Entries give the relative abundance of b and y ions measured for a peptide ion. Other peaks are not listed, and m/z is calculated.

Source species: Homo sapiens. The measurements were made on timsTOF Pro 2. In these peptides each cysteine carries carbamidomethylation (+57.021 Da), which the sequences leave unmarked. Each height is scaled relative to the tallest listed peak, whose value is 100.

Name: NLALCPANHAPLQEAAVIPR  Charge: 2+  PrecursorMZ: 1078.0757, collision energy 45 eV
-----
pic 572.286 intensité 90 <b5>
pic 755.441 intensité 57 <y7>
pic 1062.515 intensité 24 <b10>
pic 1301.732 intensité 100 <y12>
pic 1486.812 intensité 43 <y14>
-----

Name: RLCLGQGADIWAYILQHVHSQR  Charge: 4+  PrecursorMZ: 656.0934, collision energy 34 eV
-----
pic 270.192 intensité 36 <b2>
pic 303.178 intensité 30 <y2>
pic 390.210 intensité 52 <y3>
pic 393.208 intensité 68 <b7(2+)>
pic 527.268 intensité 36 <y4>
pic 543.307 intensité 87 <b4>
pic 600.329 intensité 67 <b5>
pic 626.337 intensité 42 <y5>
pic 640.847 intensité 81 <y10(2+)>
pic 763.396 intensité 74 <y6>
pic 856.446 intensité 58 <b8>
pic 891.454 intensité 32 <y7>
pic 971.473 intensité 81 <b9>
pic 1004.538 intensité 81 <y8>
pic 1084.557 intensité 14 <b10>
pic 1117.623 intensité 100 <y9>
-----

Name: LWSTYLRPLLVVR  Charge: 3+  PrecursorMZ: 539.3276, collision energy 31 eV
-----
pic 373.256 intensité 19 <y3>
pic 387.203 intensité 19 <b3>
pic 483.335 intensité 18 <y8(2+)>
pic 486.340 intensité 7 <y4>
pic 564.866 intensité 12 <y9(2+)>
pic 599.424 intensité 13 <y5>
pic 615.390 intensité 24 <y10(2+)>
pic 658.906 intensité 100 <y11(2+)>
pic 696.477 intensité 33 <y6>
pic 751.946 intensité 22 <y12(2+)>
-----

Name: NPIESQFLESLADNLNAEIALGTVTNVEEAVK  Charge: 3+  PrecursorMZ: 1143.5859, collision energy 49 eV
-----
pic 317.218 intensité 40 <y3>
pic 446.261 intensité 51 <y4>
pic 454.230 intensité 51 <b4>
pic 541.262 intensité 16 <b5>
pic 575.304 intensité 43 <y5>
pic 630.346 intensité 70 <y12(2+)>
pic 665.864 intensité 75 <y13(2+)>
pic 674.372 intensité 14 <y6>
pic 816.389 intensité 66 <b7>
pic 889.463 intensité 39 <y8>
pic 929.473 intensité 16 <b8>
pic 988.531 intensité 14 <y9>
pic 1058.515 intensité 55 <b9>
pic 1089.579 intensité 82 <y10>
pic 1146.600 intensité 44 <y11>
pic 1259.684 intensité 38 <y12>
pic 1329.668 intensité 17 <b12>
pic 1330.721 intensité 14 <y13>
pic 1572.848 intensité 100 <y15>
-----

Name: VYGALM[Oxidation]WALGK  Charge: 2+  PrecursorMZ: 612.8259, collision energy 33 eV
-----
pic 317.218 intensité 100 <y3>
pic 320.160 intensité 59 <b3>
pic 388.255 intensité 12 <y4>
pic 574.335 intensité 15 <y5>
pic 721.370 intensité 12 <y6>
pic 834.454 intensité 53 <y7>
pic 962.513 intensité 32 <y9>
pic 1125.576 intensité 14 <y10>
-----

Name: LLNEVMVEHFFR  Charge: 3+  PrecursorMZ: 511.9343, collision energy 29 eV
-----
pic 322.187 intensité 47 <y2>
pic 368.182 intensité 72 <y5(2+)>
pic 417.716 intensité 48 <y6(2+)>
pic 469.256 intensité 69 <y3>
pic 470.261 intensité 39 <b4>
pic 483.237 intensité 100 <y7(2+)>
pic 532.771 intensité 22 <y8(2+)>
pic 533.273 intensité 26 <b9(2+)>
pic 597.292 intensité 28 <y9(2+)>
pic 606.315 intensité 48 <y4>
pic 654.314 intensité 22 <y10(2+)>
pic 735.357 intensité 24 <y5>
pic 834.426 intensité 27 <y6>
pic 965.466 intensité 86 <y7>
pic 1064.535 intensité 54 <y8>
pic 1065.540 intensité 21 <b9>
pic 1193.577 intensité 11 <y9>
-----

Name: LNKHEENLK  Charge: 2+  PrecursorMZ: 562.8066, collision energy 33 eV
-----
pic 503.282 intensité 100 <y4>
pic 622.331 intensité 30 <b5>
pic 632.325 intensité 99 <y5>
pic 751.373 intensité 40 <b6>
pic 769.384 intensité 63 <y6>
-----

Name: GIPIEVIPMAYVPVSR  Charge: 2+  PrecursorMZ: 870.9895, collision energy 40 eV
-----
pic 361.219 intensité 10 <y3>
pic 381.250 intensité 20 <b4>
pic 458.272 intensité 67 <y4>
pic 510.292 intensité 41 <b5>
pic 557.341 intensité 9 <y5>
pic 609.361 intensité 93 <b6>
pic 720.404 intensité 30 <y6>
pic 722.445 intensité 29 <b7>
pic 950.538 intensité 8 <b9>
pic 1019.534 intensité 100 <y9>
pic 1021.575 intensité 9 <b10>
pic 1132.618 intensité 30 <y10>
pic 1231.687 intensité 19 <y11>
pic 1283.707 intensité 10 <b12>
pic 1360.729 intensité 46 <y12>
pic 1473.813 intensité 9 <y13>
-----

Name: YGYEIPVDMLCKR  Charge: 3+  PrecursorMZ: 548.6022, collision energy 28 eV
-----
pic 221.092 intensité 19 <b2>
pic 288.668 intensité 17 <y4(2+)>
pic 303.214 intensité 15 <y2>
pic 354.188 intensité 6 <y5(2+)>
pic 384.155 intensité 13 <b3>
pic 461.236 intensité 11 <y7(2+)>
pic 463.245 intensité 10 <y3>
pic 509.762 intensité 100 <y8(2+)>
pic 513.198 intensité 12 <b4>
pic 566.304 intensité 17 <y9(2+)>
pic 576.329 intensité 26 <y4>
pic 626.282 intensité 15 <b5>
pic 630.826 intensité 26 <y10(2+)>
pic 707.369 intensité 9 <y5>
pic 712.357 intensité 4 <y11(2+)>
pic 723.335 intensité 9 <b6>
pic 740.868 intensité 5 <y12(2+)>
pic 822.396 intensité 19 <y6>
pic 822.403 intensité 14 <b7>
pic 921.464 intensité 15 <y7>
pic 1018.517 intensité 29 <y8>
pic 1131.601 intensité 5 <y9>
-----

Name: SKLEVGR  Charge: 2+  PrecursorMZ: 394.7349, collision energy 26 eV
-----
pic 216.134 intensité 17 <b2>
pic 232.140 intensité 13 <y2>
pic 329.218 intensité 26 <b3>
pic 331.209 intensité 37 <y3>
pic 460.251 intensité 34 <y4>
pic 573.336 intensité 100 <y5>
pic 614.351 intensité 32 <b6>
pic 701.430 intensité 23 <y6>
-----

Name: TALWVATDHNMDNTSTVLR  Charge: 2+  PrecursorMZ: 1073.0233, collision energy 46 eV
-----
pic 288.203 intensité 97 <y2>
pic 472.255 intensité 32 <b4>
pic 488.319 intensité 100 <y4>
pic 571.324 intensité 44 <b5>
pic 1287.611 intensité 16 <y11>
pic 1402.638 intensité 59 <y12>
pic 1503.686 intensité 75 <y13>
-----

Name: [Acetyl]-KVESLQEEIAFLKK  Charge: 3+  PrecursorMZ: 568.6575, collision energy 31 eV
-----
pic 270.181 intensité 60 <b2>
pic 275.208 intensité 59 <y2>
pic 300.174 intensité 97 <b5(2+)>
pic 303.702 intensité 70 <y5(2+)>
pic 364.203 intensité 40 <b6(2+)>
pic 399.224 intensité 43 <b3>
pic 486.256 intensité 67 <b4>
pic 535.360 intensité 67 <y4>
pic 599.340 intensité 44 <b5>
pic 606.397 intensité 44 <y5>
pic 717.896 intensité 30 <y12(2+)>
pic 719.481 intensité 61 <y6>
pic 727.398 intensité 64 <b6>
pic 848.524 intensité 100 <y7>
pic 856.441 intensité 41 <b7>
pic 977.567 intensité 29 <y8>
pic 985.484 intensité 40 <b8>
pic 1105.625 intensité 84 <y9>
-----

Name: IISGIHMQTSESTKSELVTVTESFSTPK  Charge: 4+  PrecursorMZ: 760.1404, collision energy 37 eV
-----
pic 244.166 intensité 29 <y2>
pic 314.207 intensité 50 <b3>
pic 333.676 intensité 100 <y6(2+)>
pic 345.213 intensité 30 <y3>
pic 432.245 intensité 27 <y4>
pic 448.722 intensité 50 <y8(2+)>
pic 484.313 intensité 10 <b5>
pic 579.314 intensité 10 <y5>
pic 621.372 intensité 22 <b6>
pic 666.346 intensité 39 <y6>
pic 795.388 intensité 49 <y7>
pic 800.904 intensité 36 <b15(2+)>
pic 865.425 intensité 10 <b16(2+)>
pic 880.471 intensité 22 <b8>
pic 896.436 intensité 35 <y8>
pic 921.967 intensité 39 <b17(2+)>
pic 971.501 intensité 40 <b18(2+)>
pic 995.504 intensité 52 <y9>
pic 1022.025 intensité 43 <b19(2+)>
pic 1068.551 intensité 10 <b10>
pic 1071.559 intensité 49 <b20(2+)>
pic 1079.542 intensité 26 <y20(2+)>
pic 1096.552 intensité 25 <y10>
pic 1195.620 intensité 10 <y11>
pic 1197.593 intensité 10 <b11>
pic 1308.705 intensité 24 <y12>
pic 1385.673 intensité 15 <b13>
pic 1437.747 intensité 29 <y13>
-----